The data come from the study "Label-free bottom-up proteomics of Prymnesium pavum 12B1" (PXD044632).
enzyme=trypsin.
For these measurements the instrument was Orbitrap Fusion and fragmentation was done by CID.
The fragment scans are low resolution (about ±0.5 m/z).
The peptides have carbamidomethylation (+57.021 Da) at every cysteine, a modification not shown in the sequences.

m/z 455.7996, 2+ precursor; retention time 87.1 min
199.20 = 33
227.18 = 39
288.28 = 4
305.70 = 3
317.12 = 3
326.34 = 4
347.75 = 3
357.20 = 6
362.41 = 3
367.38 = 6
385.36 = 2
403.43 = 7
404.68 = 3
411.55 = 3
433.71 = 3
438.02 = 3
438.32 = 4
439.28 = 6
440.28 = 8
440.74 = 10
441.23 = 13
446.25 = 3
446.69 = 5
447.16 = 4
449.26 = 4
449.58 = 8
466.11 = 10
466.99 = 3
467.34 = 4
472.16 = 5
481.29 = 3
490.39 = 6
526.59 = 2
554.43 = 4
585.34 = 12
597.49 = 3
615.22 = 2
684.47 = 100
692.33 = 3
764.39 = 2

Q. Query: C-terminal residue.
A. K, lysine.

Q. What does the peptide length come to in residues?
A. Residues: 8.

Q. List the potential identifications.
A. LIVLDPLK
Posterior probability: 0.99

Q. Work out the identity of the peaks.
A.
- 199.20: a2
- 227.18: b2
- 326.34: b3
- 357.20: y3
- 439.28: b4
- 554.43: b5
- 585.34: y5
- 684.47: y6
- 764.39: b7

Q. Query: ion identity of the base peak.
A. The ion observed at m/z 684.47 is y6. It represents the last 6 residues (VLDPLK), charge 1+.

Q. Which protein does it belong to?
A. Protein kinase domain-containing protein (AB1Y20_006453, A0AB34IYU2), residues 319 to 326.

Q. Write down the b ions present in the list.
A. b2, b3, b4, b5 and b7.